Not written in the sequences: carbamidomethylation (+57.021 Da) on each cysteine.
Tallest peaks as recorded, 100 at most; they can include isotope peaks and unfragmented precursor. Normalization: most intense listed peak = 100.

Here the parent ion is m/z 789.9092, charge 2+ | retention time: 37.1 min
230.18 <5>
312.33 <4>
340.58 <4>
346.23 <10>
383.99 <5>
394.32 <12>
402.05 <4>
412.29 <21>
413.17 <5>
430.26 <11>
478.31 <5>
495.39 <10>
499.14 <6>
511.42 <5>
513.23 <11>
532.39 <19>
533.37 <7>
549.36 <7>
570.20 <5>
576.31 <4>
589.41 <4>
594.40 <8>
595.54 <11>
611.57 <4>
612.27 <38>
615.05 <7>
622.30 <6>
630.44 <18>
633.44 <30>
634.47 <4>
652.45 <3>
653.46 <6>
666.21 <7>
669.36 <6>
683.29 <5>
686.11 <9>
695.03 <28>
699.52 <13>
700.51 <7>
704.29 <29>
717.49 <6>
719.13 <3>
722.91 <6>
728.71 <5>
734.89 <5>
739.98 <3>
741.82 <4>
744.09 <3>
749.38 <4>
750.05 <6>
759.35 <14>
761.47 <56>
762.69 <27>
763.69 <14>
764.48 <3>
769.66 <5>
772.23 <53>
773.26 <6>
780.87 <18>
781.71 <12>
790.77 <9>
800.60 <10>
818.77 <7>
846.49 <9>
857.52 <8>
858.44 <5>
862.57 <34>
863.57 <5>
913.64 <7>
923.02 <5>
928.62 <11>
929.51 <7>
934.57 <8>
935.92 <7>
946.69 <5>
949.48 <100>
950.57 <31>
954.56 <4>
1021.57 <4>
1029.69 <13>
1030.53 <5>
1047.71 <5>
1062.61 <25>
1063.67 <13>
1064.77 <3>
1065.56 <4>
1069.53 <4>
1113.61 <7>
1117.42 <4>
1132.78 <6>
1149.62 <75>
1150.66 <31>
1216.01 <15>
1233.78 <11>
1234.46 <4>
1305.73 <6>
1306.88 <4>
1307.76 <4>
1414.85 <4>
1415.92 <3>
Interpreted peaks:
mz,ion
346.23,y3 +AQK
532.39,y4 +W
633.44,y5 +T
761.47,y7 +GA
862.57,y8 +T
949.48,y9 +S
1062.61,y10 +I
1149.62,y11 +S
1305.73,y13 +GV
653.46,y13++
430.26,b5
630.44,b7 +SI
717.49,b8 +S
946.69,b11 +TGA
1047.71,b12 +T
1233.78,b13 +W
695.03,y14-H2O++
412.29,b5-H2O
612.27,b7-H2O
699.52,b8-H2O
857.52,b10-H2O
928.62,b11-H2O
1414.85,b15-H2O
704.29,y6 or y14++
780.87,parent-H2O++
413.17,b5-H2O M+1
533.37,y4 M+1
634.47,y5 M+1
700.51,b8-H2O M+1
858.44,b10-H2O M+1
863.57,y8 M+1
929.51,b11-H2O M+1
950.57,y9 M+1
1063.67,y10 M+1
1150.66,y11 M+1
1306.88,y13 M+1
1415.92,b15-H2O M+1
Possible peptides:
#1 TATGVSISTGATWAQK (near certain)
Formula: C68H111N19O24
Theoretical neutral mass: 1577.8049 Da
Mass error: -0.7 ppm
Matched intensity: 60%
Cleavages seen: 9 of 15
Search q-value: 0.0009
From protein: Uncharacterized protein (ACA1_367290, L8GPR8)
Position in protein: 140-155
Organism: Acanthamoeba castellanii

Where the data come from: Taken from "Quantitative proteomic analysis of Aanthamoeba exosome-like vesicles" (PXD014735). The sample was prepared from Acanthamoeba castellanii. EVs isolated from cell-free PYG culture medium by centrifugation and exosome isolation reagent; 10 µg protein reduced, alkylated, trypsin digested in solution, desalted; nanoLC-LTQ-Orbitrap, CID, label-free. The sample: strain: ATCC 30010; material: extracellular vesicles from culture supernatant; medium: PYG medium (proteose peptone yeast extract glucose); extract: exosome-like vesicle protein, trypsin digest, desalted. The peptides come from proteins digested with trypsin. Instrument: LTQ Orbitrap; fragmentation: CID. Low-resolution MS/MS; allow 0.5 m/z on fragment masses.